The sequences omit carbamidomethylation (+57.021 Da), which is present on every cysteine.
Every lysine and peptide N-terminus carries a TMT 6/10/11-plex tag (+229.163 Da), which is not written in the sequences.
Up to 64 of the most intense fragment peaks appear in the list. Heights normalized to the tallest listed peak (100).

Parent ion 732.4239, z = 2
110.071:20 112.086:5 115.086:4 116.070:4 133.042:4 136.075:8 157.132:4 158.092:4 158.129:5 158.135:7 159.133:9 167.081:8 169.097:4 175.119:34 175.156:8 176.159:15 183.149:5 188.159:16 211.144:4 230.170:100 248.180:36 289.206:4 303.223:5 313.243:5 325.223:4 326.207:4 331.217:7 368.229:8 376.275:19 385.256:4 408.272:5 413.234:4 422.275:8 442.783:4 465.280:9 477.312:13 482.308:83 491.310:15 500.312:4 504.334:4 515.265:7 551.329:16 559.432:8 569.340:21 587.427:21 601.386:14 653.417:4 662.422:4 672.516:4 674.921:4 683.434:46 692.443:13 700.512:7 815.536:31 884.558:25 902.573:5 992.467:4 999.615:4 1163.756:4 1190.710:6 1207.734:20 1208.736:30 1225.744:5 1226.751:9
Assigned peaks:
| m/z | ion |
|---|---|
| 175.12 | y1 +R |
| 385.26 | y3 +PI |
| 482.31 | y4 +P |
| 587.43 | b1 +K |
| 700.51 | b2 +I |
| 815.54 | b3 +D |
| 158.09 | y1-17 |
| 368.23 | y3-17 |
| 465.28 | y4-17 |
| 551.33 | y5-98 |
| 884.56 | b4-98 |
| 442.78 | b4-98(2+) |
| 491.31 | b5-98(2+) |
| 559.43 | a1 |
| 672.52 | a2 |
| 683.43 | prec-98(2+) |
| 112.09 | R-17 immonium |
| 230.17 | tag ion |
Likeliest peptide: KIDS(+79.97)PPIR
Chance of being right: 99%
Precursor mass error: +1.2 ppm; Matched intensity: 52%; Protein: SLIT-ROBO Rho GTPase-activating protein 1 (SRGAP1, Q7Z6B7); Location: 929-936; Organism: Homo sapiens; Residues the ladder does not order: P6-I7

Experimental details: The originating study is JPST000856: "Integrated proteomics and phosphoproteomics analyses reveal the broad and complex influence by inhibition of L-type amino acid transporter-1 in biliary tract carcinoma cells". The sample under study is from Homo sapiens. Sample conditions: strain: KKU-100; material: biliary tract cancer cells; extract: IMAC phosphopeptide enrichment. The proteins underwent trypsin digestion. MS used: Q Exactive.